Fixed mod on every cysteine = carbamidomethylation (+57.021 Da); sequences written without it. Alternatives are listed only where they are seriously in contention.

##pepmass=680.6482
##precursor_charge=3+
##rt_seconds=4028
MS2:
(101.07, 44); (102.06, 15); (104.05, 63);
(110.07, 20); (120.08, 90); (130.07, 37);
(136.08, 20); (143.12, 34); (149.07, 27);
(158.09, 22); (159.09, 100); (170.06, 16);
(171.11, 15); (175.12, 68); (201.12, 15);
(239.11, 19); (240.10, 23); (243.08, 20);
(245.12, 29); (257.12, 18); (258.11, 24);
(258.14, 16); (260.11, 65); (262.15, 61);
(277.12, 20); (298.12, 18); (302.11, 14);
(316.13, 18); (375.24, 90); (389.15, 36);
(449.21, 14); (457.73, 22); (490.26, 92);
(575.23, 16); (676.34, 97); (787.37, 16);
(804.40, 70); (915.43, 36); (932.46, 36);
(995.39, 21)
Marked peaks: immonium Q 101.07; immonium E 102.06; immonium M 104.05; immonium F 120.08; int(GL-CO) 143.12; y1-NH3 158.09; immonium W 159.09; int(GL) 171.11; y1 175.12; int(IS) 201.12; int(QE-H2O) 240.10; b2-NH3 243.08; y2-NH3 245.12; int(QQ) 257.12; int(QE) 258.11; int(SGL) 258.14; b2 260.11; y2 262.15; int(FE) 277.12; int(EW-H2O) 298.12; int(WD) 302.11; int(EW) 316.13; y3 375.24; b3 389.15; y7-H2O++ 457.73; y4 490.26; b4 575.23; y5 676.34; y6-NH3 787.37; y6 804.40; y7-NH3 915.43; y7 932.46; b8 995.39
Best hit: MQEWFESGLQQWDISR
Reliability: 0.99
Mods: none
Precursor error: +1.0 ppm
Share of listed intensity explained: 90%
Bonds covered: 11 of 15
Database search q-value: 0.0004
Measured neutral mass: 2038.923 Da
Order not shown by the fragments: M1-Q2, F5-G8

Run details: Sample species: Escherichia coli. The study develops a neural network (xiRT) to predict chromatographic retention times of crosslinked peptides and uses them to rescore crosslink identifications. Data come from a DSS-crosslinked E. coli lysate separated by SEC, SCX, hSAX and reversed-phase chromatography, and from a crosslinked Fanconi anaemia monoubiquitin ligase complex separated by SCX and reversed phase. Cleaved with trypsin. The data come from Q Exactive.